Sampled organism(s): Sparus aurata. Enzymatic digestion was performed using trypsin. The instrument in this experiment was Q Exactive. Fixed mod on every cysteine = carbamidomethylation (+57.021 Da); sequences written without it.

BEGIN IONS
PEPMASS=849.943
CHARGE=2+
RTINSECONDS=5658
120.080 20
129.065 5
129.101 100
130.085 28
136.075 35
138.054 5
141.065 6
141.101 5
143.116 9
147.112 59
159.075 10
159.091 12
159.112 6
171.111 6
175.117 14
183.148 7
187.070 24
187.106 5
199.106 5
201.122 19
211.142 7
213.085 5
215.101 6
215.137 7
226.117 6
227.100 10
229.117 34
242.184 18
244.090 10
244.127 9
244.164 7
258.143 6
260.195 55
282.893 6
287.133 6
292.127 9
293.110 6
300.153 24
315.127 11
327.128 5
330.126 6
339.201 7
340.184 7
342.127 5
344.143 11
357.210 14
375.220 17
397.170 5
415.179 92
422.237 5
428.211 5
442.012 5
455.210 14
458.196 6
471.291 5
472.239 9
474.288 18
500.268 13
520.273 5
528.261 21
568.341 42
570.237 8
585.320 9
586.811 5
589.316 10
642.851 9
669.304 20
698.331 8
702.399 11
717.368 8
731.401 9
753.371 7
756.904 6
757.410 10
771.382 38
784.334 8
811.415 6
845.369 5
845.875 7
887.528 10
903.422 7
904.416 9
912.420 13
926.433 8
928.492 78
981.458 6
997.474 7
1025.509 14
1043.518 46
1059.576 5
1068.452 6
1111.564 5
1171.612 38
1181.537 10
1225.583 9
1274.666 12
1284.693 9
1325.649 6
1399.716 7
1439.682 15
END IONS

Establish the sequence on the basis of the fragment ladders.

Charge 2+ and m/z 849.943 put the neutral mass of the precursor at 1697.871 Da.

The y ladder begins at 19.018 (water plus a proton) and is read from the C-terminus:
y1 147.112: +128.094 = K
y2 260.195: +113.083 = L/I
y3 375.220: +115.025 = D
y4 474.288: +99.068 = V
y5 589.316: +115.028 = D
y6 702.399: +113.083 = L/I
y8 928.492: +226.093 = a gap that could be E + P
y9 1043.518: +115.026 = D
y10 1171.612: +128.094 = K
y11 1284.693: +113.081 = L/I
y12 1399.716: +115.023 = D
Gap between the last y ion and the whole peptide (MH+): 299.16 = a gap that could be L/I + W

With a proton (1.007) as the starting point, the b ladder from the N-terminus reads:
b? 187.070: +186.063 = a gap that could be W, or A + D, or E + G
b? 300.153: +113.083 = L/I
b? 415.179: +115.026 = D
b? 528.261: +113.082 = L/I
b? 771.382: +243.121 = a gap that could be D + K, or R + S
b? 997.474: +226.092 = a gap that could be E + P
b? 1225.583: +228.109 = a gap that could be D + L/I, or E + V, or M + P
b? 1439.682: +214.099 = a gap that could be D + V
Final b -> MH+ less water: 241.19 = a gap that could be K + L/I

Sequence with mass gaps: {186.063}LDLKD{226.092}LDVDLK. Leu and Ile weigh the same, so both are written L.

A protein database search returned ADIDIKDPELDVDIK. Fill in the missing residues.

- AD: calculated 186.064, observed 186.063
- PE: calculated 226.095, observed 226.092
The whole peptide comes to 1697.872 Da, against 1697.871 measured.

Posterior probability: 99%
Fragment assignments: 129.101 [y1-H2O] | 415.179 [b4] | 928.492 [y8] | 147.112 [y1] | 260.195 [y2] | 1043.518 [y9] | 771.382 [b7] | 1171.612 [y10] | 229.117 [int(DI)] | 130.085 [y1-NH3] | 187.070 [b2] | 300.153 [b3] | 528.261 [b5] | 669.304 [int(PELDVD)] | 201.122 [int(DI-CO)] | 474.288 [y4] | 242.184 [y2-H2O] | 375.220 [y3] | 1439.682 [b13] | 455.210 [int(DPEL)] | 1025.509 [y9-H2O] | 357.210 [y3-H2O] | 500.268 [a5] | 344.143 [int(DID)] | 702.399 [y6] | 589.316 [y5] | 227.100 [int(PE)] | 757.410 [y13(2+) iso1] | 159.075 [a2] | 472.239 [int(DIKD)] | 244.127 [int(KD)] | 1284.693 [y11] | 642.851 [y11(2+)] | 1225.583 [b11] | 997.474 [b9] | 1399.716 [y12] | 753.371 [b7-H2O] | 340.184 [int(PEL)] | 330.126 [int(DVD)] | 215.101 [int(DV)] | 756.904 [y13(2+)] | 199.106 [int(PE-CO)] | 213.085 [int(DP)] | 342.127 [int(DPE)] | 187.106 [int(DV-CO)] | 397.170 [b4-H2O]